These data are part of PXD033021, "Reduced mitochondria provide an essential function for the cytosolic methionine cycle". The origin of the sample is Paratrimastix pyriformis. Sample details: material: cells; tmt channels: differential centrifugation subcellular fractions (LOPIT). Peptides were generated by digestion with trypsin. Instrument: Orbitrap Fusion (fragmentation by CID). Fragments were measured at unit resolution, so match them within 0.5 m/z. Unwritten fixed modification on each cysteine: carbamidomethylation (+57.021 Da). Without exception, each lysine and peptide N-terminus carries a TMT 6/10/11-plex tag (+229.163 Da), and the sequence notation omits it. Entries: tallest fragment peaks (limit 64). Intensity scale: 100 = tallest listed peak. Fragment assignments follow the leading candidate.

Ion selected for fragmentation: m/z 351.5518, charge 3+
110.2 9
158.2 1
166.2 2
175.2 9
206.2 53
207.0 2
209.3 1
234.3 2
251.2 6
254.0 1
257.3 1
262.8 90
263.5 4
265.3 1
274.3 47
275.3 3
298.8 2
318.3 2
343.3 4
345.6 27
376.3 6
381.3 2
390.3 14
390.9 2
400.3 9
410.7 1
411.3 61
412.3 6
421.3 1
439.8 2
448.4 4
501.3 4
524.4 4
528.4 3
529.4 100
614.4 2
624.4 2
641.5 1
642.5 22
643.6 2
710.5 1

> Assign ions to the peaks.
{"175.2": "y1 +R", "274.3": "y2 +V", "411.3": "y3 +H", "206.2": "y3²⁺", "524.4": "y4 +I", "262.8": "y4²⁺", "710.5": "y6 +GE", "343.3": "b1 +L", "400.3": "b2 +G", "529.4": "b3 +E", "642.5": "b4 +I", "390.3": "b5²⁺ +H", "439.8": "b6²⁺ +V", "318.3": "y5-H2O²⁺", "501.3": "a3", "345.6": "precursor-H2O³⁺", "110.2": "imm. H", "412.3": "y3 iso1", "643.6": "b4 iso1"}

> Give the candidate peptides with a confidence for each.
LGEIHVR (0.99)

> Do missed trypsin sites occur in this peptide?
It has none.

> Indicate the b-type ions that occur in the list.
b1, b2, b3, b4, b5 and b6.

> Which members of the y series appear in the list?
y1, y2, y3, y4 and y6.

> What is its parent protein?
Sam50 (M4QSX0), residues 490 to 496 (not unique: other genes encoding it, 1).